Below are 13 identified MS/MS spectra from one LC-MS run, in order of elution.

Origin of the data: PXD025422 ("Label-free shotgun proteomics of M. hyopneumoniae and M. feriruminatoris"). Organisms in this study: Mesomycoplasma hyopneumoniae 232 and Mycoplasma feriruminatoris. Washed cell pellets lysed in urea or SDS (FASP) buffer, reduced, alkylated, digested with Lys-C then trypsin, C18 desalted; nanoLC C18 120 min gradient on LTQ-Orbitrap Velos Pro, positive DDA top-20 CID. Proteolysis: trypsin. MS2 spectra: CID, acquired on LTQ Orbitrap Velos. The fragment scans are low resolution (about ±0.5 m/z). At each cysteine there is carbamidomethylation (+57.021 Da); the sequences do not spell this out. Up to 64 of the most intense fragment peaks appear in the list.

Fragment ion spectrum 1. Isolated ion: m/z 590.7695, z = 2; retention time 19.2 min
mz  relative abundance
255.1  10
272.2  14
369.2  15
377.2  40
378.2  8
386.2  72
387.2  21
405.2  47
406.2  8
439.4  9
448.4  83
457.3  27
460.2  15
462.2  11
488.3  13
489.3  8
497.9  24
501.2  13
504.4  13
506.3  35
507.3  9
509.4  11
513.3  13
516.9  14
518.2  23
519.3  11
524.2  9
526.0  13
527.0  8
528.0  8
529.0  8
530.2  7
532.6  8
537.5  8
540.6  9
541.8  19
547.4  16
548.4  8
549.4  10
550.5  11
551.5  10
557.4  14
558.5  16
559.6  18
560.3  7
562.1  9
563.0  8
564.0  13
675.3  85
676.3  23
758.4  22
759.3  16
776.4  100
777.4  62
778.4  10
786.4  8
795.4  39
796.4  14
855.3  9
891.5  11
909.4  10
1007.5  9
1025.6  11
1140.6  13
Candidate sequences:
#1 (-17.03)-QGVHTSSDNPR	0.99
PTMs: cyclisation to pyroglutamate on the N-terminus
Formula: C47H73N17O19
Intensity explained: 60%
Measured neutral mass: 1179.524 Da
Fragment assignments:
  255.1 y2-NH3
  272.2 y2
  369.2 y3-NH3
  377.2 a4
  386.2 y3
  405.2 b4
  406.2 b4 iso1
  448.4 y8-H2O²⁺
  457.3 y8²⁺
  488.3 b5-H2O
  501.2 y4
  506.3 b5
  507.3 b5 iso1
  675.3 y6
  676.3 y6 iso1
  758.4 y7-H2O
  776.4 y7
  777.4 y7 iso1
  795.4 b8
  796.4 b8 iso1
  891.5 b9-H2O
  909.4 b9

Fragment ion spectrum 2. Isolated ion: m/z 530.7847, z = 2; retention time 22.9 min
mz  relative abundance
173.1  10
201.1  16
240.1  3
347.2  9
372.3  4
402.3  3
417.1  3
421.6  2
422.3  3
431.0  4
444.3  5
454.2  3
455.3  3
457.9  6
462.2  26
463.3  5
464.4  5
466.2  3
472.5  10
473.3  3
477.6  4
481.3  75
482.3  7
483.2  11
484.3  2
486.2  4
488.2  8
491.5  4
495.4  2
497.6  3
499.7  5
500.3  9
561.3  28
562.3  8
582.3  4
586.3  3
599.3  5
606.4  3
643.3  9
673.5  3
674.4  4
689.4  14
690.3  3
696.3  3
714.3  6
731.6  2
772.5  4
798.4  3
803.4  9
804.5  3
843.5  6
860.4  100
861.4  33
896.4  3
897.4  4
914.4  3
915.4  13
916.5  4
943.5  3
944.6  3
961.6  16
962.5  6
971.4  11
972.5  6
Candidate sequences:
#1 VTGNQVDTVK	0.99
PTMs: none
Formula: C44H77N13O17
Intensity explained: 75%
Measured neutral mass: 1059.555 Da
Fragment assignments:
  173.1 a2
  201.1 b2
  240.1 b3-H2O
  347.2 y3
  372.3 b4
  444.3 y4-H2O
  462.2 y4
  463.3 y4 iso1
  472.5 y9-H2O²⁺
  481.3 y9²⁺
  483.2 b5-NH3
  484.3 b5-NH3 iso1
  500.3 b5
  561.3 y5
  562.3 y5 iso1
  582.3 b6-NH3
  599.3 b6
  689.4 y6
  690.3 y6 iso1
  696.3 b7-H2O
  714.3 b7
  798.4 b8-NH3
  803.4 y7
  804.5 y7 iso1
  860.4 y8
  861.4 y8 iso1
  896.4 b9-H2O
  897.4 b9-NH3
  914.4 b9
  943.5 y9-H2O
  961.6 y9
  962.5 y9 iso1

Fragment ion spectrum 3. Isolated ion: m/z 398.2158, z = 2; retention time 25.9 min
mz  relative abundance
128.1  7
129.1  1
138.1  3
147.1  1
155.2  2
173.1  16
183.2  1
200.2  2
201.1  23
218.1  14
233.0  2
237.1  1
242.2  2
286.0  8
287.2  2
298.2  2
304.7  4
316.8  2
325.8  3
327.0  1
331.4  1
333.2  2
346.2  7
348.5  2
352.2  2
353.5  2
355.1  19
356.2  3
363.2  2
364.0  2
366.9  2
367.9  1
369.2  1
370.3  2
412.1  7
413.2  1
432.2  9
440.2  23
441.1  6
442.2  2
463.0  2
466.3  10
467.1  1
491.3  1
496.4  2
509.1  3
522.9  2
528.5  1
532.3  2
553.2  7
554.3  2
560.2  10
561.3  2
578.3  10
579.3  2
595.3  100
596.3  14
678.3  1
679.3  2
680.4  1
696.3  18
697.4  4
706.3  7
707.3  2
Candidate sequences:
#1 VTYVDAK	0.99
PTMs: none
Formula: C36H58N8O12
Intensity explained: 58%
Measured neutral mass: 794.417 Da
Fragment assignments:
  173.1 a2
  201.1 b2
  218.1 y2
  298.2 y5²⁺
  333.2 y3
  346.2 b3-H2O
  432.2 y4
  560.2 b5-H2O
  561.3 b5-H2O iso1
  578.3 b5
  579.3 b5 iso1
  595.3 y5
  596.3 y5 iso1
  696.3 y6
  697.4 y6 iso1

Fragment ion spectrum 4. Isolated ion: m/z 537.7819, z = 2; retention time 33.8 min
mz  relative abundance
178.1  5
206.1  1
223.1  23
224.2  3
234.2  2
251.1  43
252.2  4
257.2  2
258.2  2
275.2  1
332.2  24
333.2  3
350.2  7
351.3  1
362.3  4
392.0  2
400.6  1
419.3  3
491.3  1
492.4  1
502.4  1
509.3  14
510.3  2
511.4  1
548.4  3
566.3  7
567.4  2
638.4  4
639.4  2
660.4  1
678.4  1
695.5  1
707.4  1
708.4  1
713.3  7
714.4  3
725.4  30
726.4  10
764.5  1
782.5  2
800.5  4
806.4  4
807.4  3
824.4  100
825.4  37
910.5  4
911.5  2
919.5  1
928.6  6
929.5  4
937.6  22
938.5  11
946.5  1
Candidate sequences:
#1 HLVSEFSQK	0.99
PTMs: none
Formula: C48H75N13O15
Intensity explained: 90%
Measured neutral mass: 1073.549 Da
Fragment assignments:
  223.1 a2
  251.1 b2
  258.2 y2-NH3
  275.2 y2
  332.2 b3-H2O
  350.2 b3
  351.3 b3 iso1
  362.3 y3
  419.3 b4-H2O
  509.3 y4
  510.3 y4 iso1
  548.4 b5-H2O
  566.3 b5
  567.4 b5 iso1
  638.4 y5
  639.4 y5 iso1
  713.3 b6
  714.4 b6 iso1
  725.4 y6
  726.4 y6 iso1
  782.5 b7-H2O
  800.5 b7
  806.4 y7-H2O
  824.4 y7
  825.4 y7 iso1
  910.5 b8-H2O
  928.6 b8
  929.5 b8 iso1
  937.6 y8
  938.5 y8 iso1

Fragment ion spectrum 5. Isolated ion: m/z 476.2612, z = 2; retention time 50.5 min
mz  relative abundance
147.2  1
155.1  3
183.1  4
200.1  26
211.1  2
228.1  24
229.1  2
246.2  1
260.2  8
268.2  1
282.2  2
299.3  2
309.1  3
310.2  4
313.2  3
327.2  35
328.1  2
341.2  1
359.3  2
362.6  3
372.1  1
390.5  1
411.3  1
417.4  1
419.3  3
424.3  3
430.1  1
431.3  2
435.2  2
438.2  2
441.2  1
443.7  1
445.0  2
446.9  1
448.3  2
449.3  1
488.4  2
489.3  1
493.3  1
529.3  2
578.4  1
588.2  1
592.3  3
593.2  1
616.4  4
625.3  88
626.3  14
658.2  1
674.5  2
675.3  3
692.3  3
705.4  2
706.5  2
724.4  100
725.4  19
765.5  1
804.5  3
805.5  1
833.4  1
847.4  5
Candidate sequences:
#1 NLVYSDIK	0.98
PTMs: none
Formula: C43H70N10O14
Intensity explained: 79%
Measured neutral mass: 950.508 Da
Fragment assignments:
  200.1 a2
  228.1 b2
  260.2 y2
  310.2 b3-NH3
  313.2 y5²⁺
  327.2 b3
  362.6 y6²⁺
  419.3 y7²⁺
  625.3 y5
  626.3 y5 iso1
  675.3 b6-NH3
  692.3 b6
  724.4 y6
  725.4 y6 iso1

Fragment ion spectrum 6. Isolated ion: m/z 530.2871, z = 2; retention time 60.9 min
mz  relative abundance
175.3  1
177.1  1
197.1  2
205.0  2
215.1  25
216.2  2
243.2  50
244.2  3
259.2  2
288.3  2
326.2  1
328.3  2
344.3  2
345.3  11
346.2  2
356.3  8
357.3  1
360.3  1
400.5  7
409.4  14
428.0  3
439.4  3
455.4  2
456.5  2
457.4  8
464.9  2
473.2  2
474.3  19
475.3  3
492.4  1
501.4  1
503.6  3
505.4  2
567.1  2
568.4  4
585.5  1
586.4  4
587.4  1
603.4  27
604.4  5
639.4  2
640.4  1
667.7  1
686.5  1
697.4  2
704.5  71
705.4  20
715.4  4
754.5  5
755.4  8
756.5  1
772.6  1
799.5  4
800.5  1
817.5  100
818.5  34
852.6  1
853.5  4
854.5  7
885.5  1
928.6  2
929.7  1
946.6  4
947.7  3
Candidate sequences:
#1 LEITEEGLR	0.99
PTMs: none
Formula: C45H78N12O17
Intensity explained: 86%
Measured neutral mass: 1058.560 Da
Fragment assignments:
  215.1 a2
  243.2 b2
  345.3 y3
  356.3 b3
  357.3 b3 iso1
  409.4 y7²⁺
  439.4 b4-H2O
  457.4 b4
  474.3 y4
  475.3 y4 iso1
  568.4 b5-H2O
  586.4 b5
  587.4 b5 iso1
  603.4 y5
  604.4 y5 iso1
  697.4 b6-H2O
  704.5 y6
  705.4 y6 iso1
  715.4 b6
  754.5 b7-H2O
  755.4 b7-NH3
  756.5 b7-NH3 iso1
  799.5 y7-H2O
  817.5 y7
  818.5 y7 iso1
  928.6 y8-H2O
  929.7 y8-H2O iso1
  946.6 y8
  947.7 y8 iso1

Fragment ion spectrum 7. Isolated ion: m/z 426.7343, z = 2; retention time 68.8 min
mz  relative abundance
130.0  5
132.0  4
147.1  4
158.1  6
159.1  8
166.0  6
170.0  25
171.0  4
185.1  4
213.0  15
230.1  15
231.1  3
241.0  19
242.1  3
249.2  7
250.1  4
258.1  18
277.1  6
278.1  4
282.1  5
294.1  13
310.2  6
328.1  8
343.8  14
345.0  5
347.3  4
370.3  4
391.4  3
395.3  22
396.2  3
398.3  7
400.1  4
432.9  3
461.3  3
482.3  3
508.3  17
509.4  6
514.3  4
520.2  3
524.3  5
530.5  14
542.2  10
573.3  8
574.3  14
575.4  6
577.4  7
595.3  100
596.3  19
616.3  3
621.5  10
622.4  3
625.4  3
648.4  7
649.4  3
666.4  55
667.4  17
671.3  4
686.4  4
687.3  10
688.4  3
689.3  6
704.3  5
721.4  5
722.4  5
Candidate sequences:
#1 WASLTFK	0.99
PTMs: none
Formula: C42H61N9O10
Intensity explained: 54%
Measured neutral mass: 851.454 Da
Fragment assignments:
  130.0 y1-NH3
  147.1 y1
  230.1 a2
  241.0 b2-NH3
  258.1 b2
  277.1 y2-NH3
  294.1 y2
  395.3 y3
  396.2 y3 iso1
  508.3 y4
  509.4 y4 iso1
  577.4 y5-H2O
  595.3 y5
  596.3 y5 iso1
  648.4 y6-H2O
  666.4 y6
  667.4 y6 iso1

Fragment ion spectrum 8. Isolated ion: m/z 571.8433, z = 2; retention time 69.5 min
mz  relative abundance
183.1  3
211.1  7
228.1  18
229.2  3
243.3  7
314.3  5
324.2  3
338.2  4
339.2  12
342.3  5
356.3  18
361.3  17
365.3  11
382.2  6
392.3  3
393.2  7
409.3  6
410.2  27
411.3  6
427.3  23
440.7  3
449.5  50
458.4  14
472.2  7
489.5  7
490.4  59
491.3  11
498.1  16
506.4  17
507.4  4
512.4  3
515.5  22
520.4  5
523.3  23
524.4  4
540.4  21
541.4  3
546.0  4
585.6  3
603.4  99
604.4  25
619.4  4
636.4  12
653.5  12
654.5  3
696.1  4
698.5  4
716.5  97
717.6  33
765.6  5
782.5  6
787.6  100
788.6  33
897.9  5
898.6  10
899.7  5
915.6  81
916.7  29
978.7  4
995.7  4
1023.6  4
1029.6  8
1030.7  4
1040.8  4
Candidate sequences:
#1 LNQALLETLK	0.99
PTMs: none
Formula: C51H91N13O16
Intensity explained: 88%
Measured neutral mass: 1141.672 Da
Fragment assignments:
  211.1 b2-NH3
  228.1 b2
  243.3 y2-NH3
  338.2 b3-H2O
  339.2 b3-NH3
  356.3 b3
  361.3 y3
  409.3 b4-H2O
  410.2 b4-NH3
  411.3 b4-NH3 iso1
  427.3 b4
  449.5 y8-H2O²⁺
  458.4 y8²⁺
  490.4 y4
  491.3 y4 iso1
  506.4 y9-H2O²⁺
  512.4 a5
  515.5 y9²⁺
  523.3 b5-NH3
  524.4 b5-NH3 iso1
  540.4 b5
  541.4 b5 iso1
  603.4 y5
  604.4 y5 iso1
  636.4 b6-NH3
  653.5 b6
  654.5 b6 iso1
  698.5 y6-H2O
  716.5 y6
  717.6 y6 iso1
  782.5 b7
  787.6 y7
  788.6 y7 iso1
  898.6 y8-NH3
  899.7 y8-NH3 iso1
  915.6 y8
  916.7 y8 iso1
  978.7 b9-H2O
  1029.6 y9
  1030.7 y9 iso1

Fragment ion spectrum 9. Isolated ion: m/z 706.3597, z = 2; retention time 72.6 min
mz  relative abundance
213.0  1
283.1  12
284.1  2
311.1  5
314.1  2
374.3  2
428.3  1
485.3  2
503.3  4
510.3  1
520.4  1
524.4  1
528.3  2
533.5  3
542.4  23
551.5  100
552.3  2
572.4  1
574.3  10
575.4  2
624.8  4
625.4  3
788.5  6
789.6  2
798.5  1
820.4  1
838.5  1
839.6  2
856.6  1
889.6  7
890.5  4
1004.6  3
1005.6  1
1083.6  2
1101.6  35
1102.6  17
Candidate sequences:
#1 YFPDTTLAENIK	0.99
PTMs: none
Formula: C65H98N14O21
Intensity explained: 89%
Measured neutral mass: 1410.705 Da
Fragment assignments:
  283.1 a2
  311.1 b2
  503.3 y4
  542.4 y10-H2O²⁺
  551.5 y10²⁺
  574.3 y5
  575.4 y5 iso1
  624.8 y11²⁺
  788.5 y7
  789.6 y7 iso1
  820.4 b7-H2O
  889.6 y8
  890.5 y8 iso1
  1004.6 y9
  1005.6 y9 iso1
  1083.6 y10-H2O
  1101.6 y10
  1102.6 y10 iso1

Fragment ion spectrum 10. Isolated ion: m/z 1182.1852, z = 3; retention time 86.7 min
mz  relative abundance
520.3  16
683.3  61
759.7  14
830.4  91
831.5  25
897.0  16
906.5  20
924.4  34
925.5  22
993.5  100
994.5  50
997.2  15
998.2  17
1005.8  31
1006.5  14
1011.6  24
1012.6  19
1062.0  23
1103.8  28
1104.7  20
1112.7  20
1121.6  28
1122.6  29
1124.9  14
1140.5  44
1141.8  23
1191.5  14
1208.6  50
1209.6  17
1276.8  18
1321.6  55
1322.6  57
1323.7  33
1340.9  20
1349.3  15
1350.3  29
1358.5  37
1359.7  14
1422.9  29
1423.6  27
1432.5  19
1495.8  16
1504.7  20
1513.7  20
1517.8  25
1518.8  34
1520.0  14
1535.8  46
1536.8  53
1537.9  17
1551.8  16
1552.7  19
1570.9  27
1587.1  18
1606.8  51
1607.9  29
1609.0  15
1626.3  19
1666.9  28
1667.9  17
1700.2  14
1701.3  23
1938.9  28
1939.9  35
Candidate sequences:
#1 SHMPQETISFYTIAGSQDDNNSQYFYNGAMK	0.99
PTMs: none
Formula: C154H222N40O53S2
Intensity explained: 70%
Measured neutral mass: 3543.534 Da
Fragment assignments:
  520.3 y5
  683.3 y6
  830.4 y7
  831.5 y7 iso1
  906.5 b8-H2O
  924.4 b8
  925.5 b8 iso1
  993.5 y8
  994.5 y8 iso1
  1005.8 y18²⁺
  1011.6 b9
  1012.6 b9 iso1
  1062.0 y19²⁺
  1112.7 y20²⁺
  1121.6 y9
  1140.5 b10-H2O
  1191.5 y10-NH3
  1208.6 y10
  1209.6 y10 iso1
  1276.8 b23²⁺
  1321.6 b11
  1322.6 y11
  1323.7 y11 iso1
  1349.3 b24-H2O²⁺
  1358.5 b24²⁺
  1422.9 b25-H2O²⁺ or b12
  1517.8 b13-H2O
  1535.8 b13
  1536.8 b13 iso1
  1551.8 y13
  1606.8 b14
  1607.9 b14 iso1
  1666.9 y14
  1667.9 y14 iso1
  1700.2 b30²⁺
  1938.9 y17
  1939.9 y17 iso1

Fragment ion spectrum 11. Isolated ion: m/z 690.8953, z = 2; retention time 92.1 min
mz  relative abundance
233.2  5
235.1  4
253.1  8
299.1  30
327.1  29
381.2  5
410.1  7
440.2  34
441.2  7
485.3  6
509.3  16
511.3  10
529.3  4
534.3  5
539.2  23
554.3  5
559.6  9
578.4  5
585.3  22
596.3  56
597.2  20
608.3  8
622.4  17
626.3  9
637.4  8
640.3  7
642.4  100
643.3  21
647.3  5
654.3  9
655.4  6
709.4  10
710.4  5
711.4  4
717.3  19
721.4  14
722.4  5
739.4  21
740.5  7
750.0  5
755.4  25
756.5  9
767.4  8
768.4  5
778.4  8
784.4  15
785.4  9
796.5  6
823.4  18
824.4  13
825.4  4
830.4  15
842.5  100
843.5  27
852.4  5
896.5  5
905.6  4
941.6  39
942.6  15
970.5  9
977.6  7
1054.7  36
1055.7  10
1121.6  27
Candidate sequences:
#1 YYLVSLGPDLIK	0.99
PTMs: none
Formula: C67H105N13O18
Intensity explained: 63%
Measured neutral mass: 1379.776 Da
Fragment assignments:
  299.1 a2
  327.1 b2
  440.2 b3
  441.2 b3 iso1
  511.3 a4
  539.2 b4
  585.3 y5
  608.3 b5-H2O
  626.3 b5
  642.4 y6
  643.3 y6 iso1
  721.4 b6-H2O
  739.4 b6
  740.5 b6 iso1
  755.4 y7
  756.5 y7 iso1
  778.4 b7-H2O
  796.5 b7
  842.5 y8
  843.5 y8 iso1
  941.6 y9
  942.6 y9 iso1
  1054.7 y10
  1055.7 y10 iso1
  1121.6 b10

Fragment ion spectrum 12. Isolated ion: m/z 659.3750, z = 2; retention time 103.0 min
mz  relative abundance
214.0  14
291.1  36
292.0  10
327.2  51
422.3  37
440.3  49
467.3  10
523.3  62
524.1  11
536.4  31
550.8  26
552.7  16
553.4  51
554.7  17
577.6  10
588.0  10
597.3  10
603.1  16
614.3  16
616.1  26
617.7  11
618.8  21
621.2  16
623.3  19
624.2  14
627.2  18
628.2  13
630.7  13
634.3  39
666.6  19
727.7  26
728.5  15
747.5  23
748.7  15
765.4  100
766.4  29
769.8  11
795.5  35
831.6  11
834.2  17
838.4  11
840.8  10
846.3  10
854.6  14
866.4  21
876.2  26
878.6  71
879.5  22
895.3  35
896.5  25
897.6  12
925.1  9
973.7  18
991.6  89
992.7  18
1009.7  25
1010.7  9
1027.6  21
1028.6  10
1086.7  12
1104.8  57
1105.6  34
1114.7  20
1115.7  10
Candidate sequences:
#1 NVILLLETMSGK	0.99
PTMs: none
Formula: C58H104N14O18S
Intensity explained: 58%
Measured neutral mass: 1316.735 Da
Fragment assignments:
  214.0 b2
  291.1 y3
  327.2 b3
  422.3 y4 or b4-H2O
  440.3 b4
  523.3 y5
  524.1 y5 iso1
  536.4 b5-NH3
  553.4 b5
  666.6 b6
  747.5 y7-H2O
  765.4 y7
  766.4 y7 iso1
  795.5 b7
  878.6 y8
  991.6 y9
  992.7 y9 iso1
  1009.7 b9-H2O
  1010.7 b9-H2O iso1
  1027.6 b9
  1028.6 b9 iso1
  1104.8 y10
  1105.6 y10 iso1
  1114.7 b10
  1115.7 b10 iso1

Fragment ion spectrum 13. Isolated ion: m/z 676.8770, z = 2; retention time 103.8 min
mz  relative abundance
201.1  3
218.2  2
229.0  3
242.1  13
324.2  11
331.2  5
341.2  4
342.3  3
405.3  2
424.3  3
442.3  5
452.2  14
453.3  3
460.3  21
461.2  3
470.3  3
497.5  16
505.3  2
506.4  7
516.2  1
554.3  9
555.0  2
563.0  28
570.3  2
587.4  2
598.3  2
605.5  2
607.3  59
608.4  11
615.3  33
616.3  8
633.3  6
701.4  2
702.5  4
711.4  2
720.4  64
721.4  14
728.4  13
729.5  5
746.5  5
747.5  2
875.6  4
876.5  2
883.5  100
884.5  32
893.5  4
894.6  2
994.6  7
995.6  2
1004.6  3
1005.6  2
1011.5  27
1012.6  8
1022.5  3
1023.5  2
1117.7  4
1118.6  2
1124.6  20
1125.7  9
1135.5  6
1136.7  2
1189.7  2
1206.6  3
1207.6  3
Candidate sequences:
#1 EVLQYLFEIAK	0.99
PTMs: none
Formula: C65H101N13O18
Intensity explained: 86%
Measured neutral mass: 1351.739 Da
Fragment assignments:
  218.2 y2
  229.0 b2
  324.2 b3-H2O
  331.2 y3
  452.2 b4-H2O
  460.3 y4
  461.2 y4 iso1
  470.3 b4
  497.5 y8-H2O²⁺
  506.4 y8²⁺
  554.3 y9-H2O²⁺ or y9-NH3²⁺
  563.0 y9²⁺
  607.3 y5
  608.4 y5 iso1
  615.3 b5-H2O
  633.3 b5
  702.5 y6-H2O
  720.4 y6
  721.4 y6 iso1
  728.4 b6-H2O
  746.5 b6
  747.5 b6 iso1
  883.5 y7
  884.5 y7 iso1
  893.5 b7
  894.6 b7 iso1
  1004.6 b8-H2O
  1011.5 y8
  1012.6 y8 iso1
  1022.5 b8
  1023.5 b8 iso1
  1117.7 b9-H2O
  1124.6 y9
  1125.7 y9 iso1
  1135.5 b9
  1136.7 b9 iso1